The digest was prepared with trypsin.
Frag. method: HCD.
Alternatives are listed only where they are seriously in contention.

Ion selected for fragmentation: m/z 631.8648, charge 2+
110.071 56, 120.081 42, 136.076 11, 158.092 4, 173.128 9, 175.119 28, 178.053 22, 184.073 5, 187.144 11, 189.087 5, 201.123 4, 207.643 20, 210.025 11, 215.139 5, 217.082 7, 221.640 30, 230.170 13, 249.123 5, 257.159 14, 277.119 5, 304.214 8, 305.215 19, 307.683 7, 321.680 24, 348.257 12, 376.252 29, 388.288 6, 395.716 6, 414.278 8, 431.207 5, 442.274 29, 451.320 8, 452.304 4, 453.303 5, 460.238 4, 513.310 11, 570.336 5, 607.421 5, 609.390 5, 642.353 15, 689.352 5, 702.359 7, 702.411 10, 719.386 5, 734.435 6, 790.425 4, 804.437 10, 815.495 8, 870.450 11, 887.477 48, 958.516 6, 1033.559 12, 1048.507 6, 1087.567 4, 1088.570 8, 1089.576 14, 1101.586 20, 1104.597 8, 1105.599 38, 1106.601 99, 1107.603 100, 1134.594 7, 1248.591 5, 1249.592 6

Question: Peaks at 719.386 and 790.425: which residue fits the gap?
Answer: Observed 71.039, residue mass 71.037, matched to alanine (A).

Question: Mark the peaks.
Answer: y1 +R (175.119); y6 (719.386); y7 +A (790.425); y7++ (395.716); y8 +P (887.477); b1 +(tmtpro)-A (376.252); b5 (702.411); b6 +L (815.495); y1-NH3 (158.092); y3-NH3 (431.207); y6-NH3 (702.359); y8-NH3 (870.450); a1 (348.257); intact tag (305.215)

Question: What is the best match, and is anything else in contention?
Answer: (tmtpro)-APAGTLC(cam)LR [99%]

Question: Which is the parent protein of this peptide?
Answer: F-box/WD repeat-containing protein 1A (Btrc, Q3ULA2, Mus musculus), residues 541 to 549.

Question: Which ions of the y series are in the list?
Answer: y1, y6, y7 and y8.

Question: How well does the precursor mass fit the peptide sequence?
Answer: We calculate m/z 631.8641, so the error is +1.0 ppm.

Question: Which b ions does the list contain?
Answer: b1, b5 and b6.